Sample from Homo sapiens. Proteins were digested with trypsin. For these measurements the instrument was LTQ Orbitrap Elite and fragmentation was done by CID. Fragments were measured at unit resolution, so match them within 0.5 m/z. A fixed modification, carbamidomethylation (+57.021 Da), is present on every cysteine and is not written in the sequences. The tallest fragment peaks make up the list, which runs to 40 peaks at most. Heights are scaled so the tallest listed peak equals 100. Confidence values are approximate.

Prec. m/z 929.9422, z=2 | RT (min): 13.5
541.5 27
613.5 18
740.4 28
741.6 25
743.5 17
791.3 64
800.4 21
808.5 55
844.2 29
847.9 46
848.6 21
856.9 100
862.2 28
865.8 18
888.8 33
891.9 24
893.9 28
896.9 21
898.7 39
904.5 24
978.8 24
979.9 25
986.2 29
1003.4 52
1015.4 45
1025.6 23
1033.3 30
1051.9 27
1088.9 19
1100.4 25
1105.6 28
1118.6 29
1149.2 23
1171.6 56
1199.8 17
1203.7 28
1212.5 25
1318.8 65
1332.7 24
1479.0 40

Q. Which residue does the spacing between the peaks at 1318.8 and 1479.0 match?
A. Measured gap 160.2 versus residue mass 160.0: a match to cysteine (C) with carbamidomethylation.

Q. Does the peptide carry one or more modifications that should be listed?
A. No, there is none to report.

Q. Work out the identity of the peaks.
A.
y5: 613.5
y10: 1171.6
y11: 1318.8
y12: 1479.0
y13^2: 808.5
y14^2: 844.2
b5: 541.5
b8: 888.8
b9: 1003.4
b10: 1118.6
y7 or b15^2: 856.9

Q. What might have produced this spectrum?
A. TAAHCFTVDDKEHSIK
Probability: 0.99

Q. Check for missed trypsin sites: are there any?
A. 1 found, after K11.

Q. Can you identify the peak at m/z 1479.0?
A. The signal at m/z 1479.0 corresponds to y12, namely the last 12 residues (CFTVDDKEHSIK), charge 1+.

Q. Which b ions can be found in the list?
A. b5, b8, b9 and b10.

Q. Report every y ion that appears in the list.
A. y5, y10, y11, y12, y13 and y14.